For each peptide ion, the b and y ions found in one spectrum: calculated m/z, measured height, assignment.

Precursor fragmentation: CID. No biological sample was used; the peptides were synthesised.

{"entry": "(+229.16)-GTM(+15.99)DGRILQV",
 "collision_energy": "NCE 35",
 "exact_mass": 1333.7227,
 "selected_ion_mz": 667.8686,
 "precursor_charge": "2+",
 "ions": [[246.145,1,"y2"],[287.192,1,"b1"],[388.239,2,"b2"],[432.216,5,"b6++"],[488.758,4,"b7++"],[535.275,2,"b3"],[545.300,7,"b8++"],[609.329,18,"b9++"],[628.414,2,"y5"],[650.302,47,"b4"],[685.436,100,"y6"],[800.462,3,"y7"],[947.498,1,"y8"],[1048.546,1,"y9"],[1089.592,2,"b8"]]}

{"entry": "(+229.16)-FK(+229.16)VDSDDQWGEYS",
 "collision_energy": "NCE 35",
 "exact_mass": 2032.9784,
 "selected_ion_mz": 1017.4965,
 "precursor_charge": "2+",
 "ions": [[575.829,14,"b6++"],[633.343,36,"b7++"],[641.257,2,"y5"],[697.372,18,"b8++"],[734.497,5,"b2"],[769.315,5,"y6"],[790.411,24,"b9++"],[818.922,23,"b10++"],[833.565,4,"b3"],[883.443,100,"b11++"],[884.342,8,"y7"],[948.592,34,"b4"],[964.975,53,"b12++"],[999.369,11,"y8"],[1035.624,1,"b5"],[1086.401,2,"y9"],[1150.651,13,"b6"],[1265.678,25,"b7"],[1393.736,8,"b8"],[1579.816,2,"b9"],[1657.754,1,"y12"]]}

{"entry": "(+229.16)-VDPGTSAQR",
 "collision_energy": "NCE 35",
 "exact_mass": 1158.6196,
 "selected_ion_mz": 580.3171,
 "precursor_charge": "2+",
 "ions": [[175.119,1,"y1"],[329.239,4,"b1"],[444.266,93,"b2"],[541.318,2,"b3"],[562.294,12,"y5"],[598.340,1,"b4"],[699.387,3,"b5"],[716.369,100,"y7"],[786.419,2,"b6"],[831.396,4,"y8"],[857.457,2,"b7"],[985.515,3,"b8"]]}

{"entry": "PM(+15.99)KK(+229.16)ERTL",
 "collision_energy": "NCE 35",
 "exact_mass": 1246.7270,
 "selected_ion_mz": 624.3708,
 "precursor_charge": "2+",
 "ions": [[245.095,2,"b2"],[389.251,5,"y3"],[438.279,4,"y5++"],[502.327,100,"y6++"],[558.823,45,"b7++"],[859.491,3,"b5"],[875.551,5,"y5"],[1003.646,16,"y6"],[1116.640,1,"b7"]]}

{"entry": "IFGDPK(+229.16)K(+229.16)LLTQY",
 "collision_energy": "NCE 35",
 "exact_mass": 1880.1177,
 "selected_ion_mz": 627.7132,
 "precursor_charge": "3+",
 "ions": [[182.081,1,"y1"],[261.160,9,"b2"],[310.140,7,"y2"],[318.181,2,"b3"],[411.187,23,"y3"],[433.208,17,"b4"],[444.263,8,"b6++"],[497.810,7,"y6++"],[524.271,17,"y4"],[530.261,13,"b5"],[622.892,1,"b7++"],[637.356,3,"y5"],[676.439,2,"y7++"],[679.434,37,"b8++"],[724.966,100,"y8++"],[735.976,98,"b9++"],[782.479,10,"y9++"],[786.500,42,"b10++"],[810.990,78,"y10++"],[850.529,14,"b11++"],[884.524,22,"y11++"],[887.519,2,"b6"],[994.613,3,"y6"]]}

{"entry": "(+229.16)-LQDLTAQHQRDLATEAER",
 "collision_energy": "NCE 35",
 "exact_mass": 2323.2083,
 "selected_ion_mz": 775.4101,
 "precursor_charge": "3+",
 "ions": [[343.254,10,"b1"],[375.199,20,"y3"],[471.313,9,"b2"],[504.241,3,"y4"],[530.773,2,"y9++"],[568.817,5,"b8++"],[586.340,91,"b3"],[594.802,8,"y10++"],[605.289,3,"y5"],[632.846,8,"b9++"],[663.331,7,"y11++"],[676.326,6,"y6"],[699.424,10,"b4"],[710.897,26,"b10++"],[727.361,3,"y12++"],[762.879,9,"y13++"],[768.410,25,"b11++"],[789.410,31,"y7"],[800.472,6,"b5"],[813.403,9,"y14++"],[824.952,12,"b12++"],[860.471,16,"b13++"],[869.945,100,"y15++"],[871.509,9,"b6"],[904.437,14,"y8"],[910.994,6,"b14++"],[927.459,15,"y16++"],[975.516,28,"b15++"],[991.488,25,"y17++"],[999.567,10,"b7"],[1011.034,20,"b16++"],[1075.556,44,"b17++"],[1136.626,5,"b8"],[1264.685,1,"b9"]]}

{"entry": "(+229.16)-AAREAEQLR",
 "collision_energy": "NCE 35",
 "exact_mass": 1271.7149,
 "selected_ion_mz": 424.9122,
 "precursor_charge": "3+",
 "ions": [[175.119,26,"y1"],[264.676,26,"b3++"],[273.156,8,"y4++"],[288.203,13,"y2"],[301.207,8,"b1"],[308.674,9,"y5++"],[329.198,21,"b4++"],[364.716,7,"b5++"],[372.244,16,"b2"],[373.196,5,"y6++"],[416.262,56,"y3"],[429.238,10,"b6++"],[451.246,11,"y7++"],[486.765,14,"y8++"],[493.267,100,"b7++"],[528.346,10,"b3"],[545.304,27,"y4"],[549.809,78,"b8++"],[616.341,27,"y5"],[728.425,2,"b5"],[745.384,11,"y6"],[985.526,3,"b7"]]}

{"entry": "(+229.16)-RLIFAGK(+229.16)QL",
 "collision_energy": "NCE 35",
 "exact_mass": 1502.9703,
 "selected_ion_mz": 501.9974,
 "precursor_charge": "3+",
 "ions": [[193.639,5,"b1++"],[250.181,3,"b2++"],[260.160,2,"y2"],[306.723,5,"b3++"],[373.242,2,"y5++"],[380.258,10,"b4++"],[386.271,4,"b1"],[415.776,27,"b5++"],[444.287,16,"b6++"],[446.776,6,"y6++"],[612.439,4,"b3"],[617.418,13,"y3"],[622.916,21,"b7++"],[674.440,100,"y4"],[686.945,6,"b8++"],[745.477,14,"y5"],[759.508,4,"b4"],[830.545,2,"b5"],[887.566,2,"b6"],[892.545,4,"y6"],[1005.629,2,"y7"]]}

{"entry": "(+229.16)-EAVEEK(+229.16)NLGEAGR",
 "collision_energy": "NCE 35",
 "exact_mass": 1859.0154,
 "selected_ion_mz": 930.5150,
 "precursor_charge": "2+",
 "ions": [[303.178,18,"y3"],[358.688,1,"y7++"],[359.213,28,"b1"],[430.250,26,"b2"],[432.220,4,"y4"],[489.242,14,"y5"],[529.318,25,"b3"],[537.317,18,"y8++"],[572.834,1,"b6++"],[601.838,14,"y9++"],[602.326,27,"y6"],[629.856,18,"b7++"],[658.361,42,"b4"],[666.359,8,"y10++"],[686.398,12,"b8++"],[714.909,5,"b9++"],[715.894,17,"y11++"],[716.369,22,"y7"],[751.412,100,"y12++"],[779.430,30,"b10++"],[787.404,36,"b5"],[814.948,8,"b11++"],[843.459,54,"b12++"],[1073.626,47,"y8"],[1144.661,13,"b6"],[1202.669,32,"y9"],[1258.704,15,"b7"],[1331.712,21,"y10"],[1371.788,10,"b8"],[1428.810,4,"b9"],[1430.780,12,"y11"],[1501.817,18,"y12"],[1557.852,23,"b10"],[1628.890,3,"b11"],[1685.911,14,"b12"]]}

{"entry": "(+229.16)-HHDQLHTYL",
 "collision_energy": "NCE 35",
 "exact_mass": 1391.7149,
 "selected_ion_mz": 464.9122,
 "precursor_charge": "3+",
 "ions": [[252.648,17,"b2++"],[295.165,31,"y2"],[310.161,28,"b3++"],[323.682,3,"y5++"],[367.229,100,"b1"],[374.190,14,"b4++"],[387.711,6,"y6++"],[396.213,8,"y3"],[430.732,14,"b5++"],[445.224,6,"y7++"],[499.262,50,"b6++"],[504.288,11,"b2"],[513.754,14,"y8++"],[533.272,6,"y4"],[549.786,97,"b7++"],[619.315,8,"b3"],[631.317,86,"b8++"],[774.414,8,"y6"],[860.458,8,"b5"],[889.441,3,"y7"]]}

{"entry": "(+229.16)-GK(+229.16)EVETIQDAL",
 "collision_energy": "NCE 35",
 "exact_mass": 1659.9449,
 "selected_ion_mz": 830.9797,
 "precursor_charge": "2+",
 "ions": [[501.305,7,"b5++"],[551.829,7,"b6++"],[608.371,11,"b7++"],[672.400,24,"b8++"],[729.914,100,"b9++"],[765.432,51,"b10++"],[773.492,4,"b3"],[872.561,2,"b4"],[1001.603,4,"b5"],[1102.651,3,"b6"],[1215.735,4,"b7"]]}

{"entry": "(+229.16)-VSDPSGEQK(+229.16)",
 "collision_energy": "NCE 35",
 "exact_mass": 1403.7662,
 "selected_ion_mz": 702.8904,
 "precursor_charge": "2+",
 "ions": [[329.239,5,"b1"],[376.276,3,"y1"],[416.271,3,"b2"],[504.334,6,"y2"],[531.298,85,"b3"],[633.377,2,"y3"],[690.398,4,"y4"],[715.382,1,"b5"],[777.430,1,"y5"],[874.483,100,"y6"],[901.446,5,"b7"],[989.510,2,"y7"],[1029.505,2,"b8"],[1076.542,8,"y8"]]}

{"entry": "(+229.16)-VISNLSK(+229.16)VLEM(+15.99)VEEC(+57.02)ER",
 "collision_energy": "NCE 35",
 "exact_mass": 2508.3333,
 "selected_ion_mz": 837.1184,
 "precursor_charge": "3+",
 "ions": [[593.235,17,"y4"],[600.889,33,"b7++"],[650.424,50,"b8++"],[706.966,33,"b9++"],[771.487,100,"b10++"],[959.060,17,"b13++"],[1091.058,33,"y16++"]]}